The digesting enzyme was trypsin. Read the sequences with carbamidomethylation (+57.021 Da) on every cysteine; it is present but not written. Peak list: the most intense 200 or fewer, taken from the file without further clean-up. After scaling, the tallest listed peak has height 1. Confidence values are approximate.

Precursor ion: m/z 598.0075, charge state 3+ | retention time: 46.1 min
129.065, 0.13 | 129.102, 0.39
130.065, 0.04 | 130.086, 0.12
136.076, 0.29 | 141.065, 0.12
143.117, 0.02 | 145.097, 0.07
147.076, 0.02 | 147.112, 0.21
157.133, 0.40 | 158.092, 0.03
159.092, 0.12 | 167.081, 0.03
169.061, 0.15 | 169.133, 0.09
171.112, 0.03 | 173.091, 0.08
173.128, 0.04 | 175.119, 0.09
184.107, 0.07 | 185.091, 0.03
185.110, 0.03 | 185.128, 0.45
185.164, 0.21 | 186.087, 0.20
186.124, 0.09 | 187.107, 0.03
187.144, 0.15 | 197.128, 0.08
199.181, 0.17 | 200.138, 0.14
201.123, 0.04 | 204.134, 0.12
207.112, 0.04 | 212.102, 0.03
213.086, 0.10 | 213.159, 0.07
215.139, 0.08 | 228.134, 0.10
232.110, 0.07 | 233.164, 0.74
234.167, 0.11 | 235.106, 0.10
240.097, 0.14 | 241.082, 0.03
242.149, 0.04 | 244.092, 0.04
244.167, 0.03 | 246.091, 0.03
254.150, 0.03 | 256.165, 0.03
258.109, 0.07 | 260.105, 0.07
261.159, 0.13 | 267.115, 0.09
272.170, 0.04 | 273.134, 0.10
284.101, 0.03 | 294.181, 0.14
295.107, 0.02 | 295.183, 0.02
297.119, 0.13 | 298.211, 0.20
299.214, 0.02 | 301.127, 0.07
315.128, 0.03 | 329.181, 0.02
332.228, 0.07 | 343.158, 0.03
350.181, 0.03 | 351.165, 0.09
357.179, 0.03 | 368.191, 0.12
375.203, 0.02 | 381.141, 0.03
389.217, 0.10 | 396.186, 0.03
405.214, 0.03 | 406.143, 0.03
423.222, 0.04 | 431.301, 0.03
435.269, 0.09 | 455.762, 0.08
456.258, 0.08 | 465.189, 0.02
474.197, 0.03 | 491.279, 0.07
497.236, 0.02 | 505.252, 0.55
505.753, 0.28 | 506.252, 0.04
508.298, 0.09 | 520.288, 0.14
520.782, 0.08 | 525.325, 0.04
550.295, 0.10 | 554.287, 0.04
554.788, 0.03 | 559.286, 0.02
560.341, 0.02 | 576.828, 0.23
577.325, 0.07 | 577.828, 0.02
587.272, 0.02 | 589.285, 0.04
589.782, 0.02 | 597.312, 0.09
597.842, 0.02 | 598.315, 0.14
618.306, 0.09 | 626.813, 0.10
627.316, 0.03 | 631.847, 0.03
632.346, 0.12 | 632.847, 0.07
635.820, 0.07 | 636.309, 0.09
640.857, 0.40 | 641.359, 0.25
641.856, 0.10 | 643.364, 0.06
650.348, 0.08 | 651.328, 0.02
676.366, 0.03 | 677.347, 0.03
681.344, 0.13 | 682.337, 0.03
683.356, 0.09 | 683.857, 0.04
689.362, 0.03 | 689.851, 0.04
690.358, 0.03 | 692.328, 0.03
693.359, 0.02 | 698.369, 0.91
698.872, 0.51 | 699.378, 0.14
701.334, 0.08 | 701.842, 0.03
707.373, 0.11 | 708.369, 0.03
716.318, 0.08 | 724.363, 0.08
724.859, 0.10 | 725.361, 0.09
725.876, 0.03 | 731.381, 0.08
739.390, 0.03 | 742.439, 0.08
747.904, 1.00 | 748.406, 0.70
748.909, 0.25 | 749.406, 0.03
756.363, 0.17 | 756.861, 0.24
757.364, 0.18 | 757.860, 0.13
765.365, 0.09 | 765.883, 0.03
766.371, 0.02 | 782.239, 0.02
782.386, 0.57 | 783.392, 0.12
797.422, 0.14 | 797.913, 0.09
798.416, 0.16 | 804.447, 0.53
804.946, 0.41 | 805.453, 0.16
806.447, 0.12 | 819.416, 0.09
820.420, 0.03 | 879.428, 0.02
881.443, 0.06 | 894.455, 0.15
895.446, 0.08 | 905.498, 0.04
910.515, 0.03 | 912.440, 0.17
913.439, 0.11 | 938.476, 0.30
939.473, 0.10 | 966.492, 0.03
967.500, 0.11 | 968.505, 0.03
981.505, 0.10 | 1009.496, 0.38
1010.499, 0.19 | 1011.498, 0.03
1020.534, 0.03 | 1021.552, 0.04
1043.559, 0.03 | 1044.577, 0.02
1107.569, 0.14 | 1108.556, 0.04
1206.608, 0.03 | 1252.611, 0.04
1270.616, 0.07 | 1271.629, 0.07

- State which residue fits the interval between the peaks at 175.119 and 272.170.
  The difference is 97.051, which corresponds to proline (P), residue mass 97.053.

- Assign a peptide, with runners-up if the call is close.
  * ALIVDQLENTAVPRPR - high

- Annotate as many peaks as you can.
  157.13  a2
158.09  y1-NH3
175.12  y1
185.13  b2
272.17  y2
298.21  b3
299.21  b3 iso1
343.16  internal VDQ
357.18  internal DQL
455.76  y8^2
508.30  y4-NH3
520.29  y9^2
525.33  y4
576.83  y10^2
577.33  y10^2 iso1
577.83  y10^2 iso2
631.85  y11-H2O^2
632.35  y11-NH3^2
632.85  y11-NH3^2 iso1
640.86  y11^2
641.36  y11^2 iso1
641.86  y11^2 iso2
689.36  y12-H2O^2
689.85  y12-NH3^2
690.36  y12-NH3^2 iso1
698.37  y12^2
698.87  y12^2 iso1
699.38  y12^2 iso2
739.39  y13-NH3^2
747.90  y13^2
748.41  y13^2 iso1
748.91  y13^2 iso2
749.41  y13^2 iso3
804.45  y14^2
804.95  y14^2 iso1
805.45  y14^2 iso2
910.52  y8
1021.55  y9-H2O
Probable co-eluting peptide: ANPDFNIEFK (2+, m/z 597.79): y1 147.11, b2 186.09, y2 294.18, y3 423.22, y5 650.35, y6 797.42, y7 912.44, y8 1009.50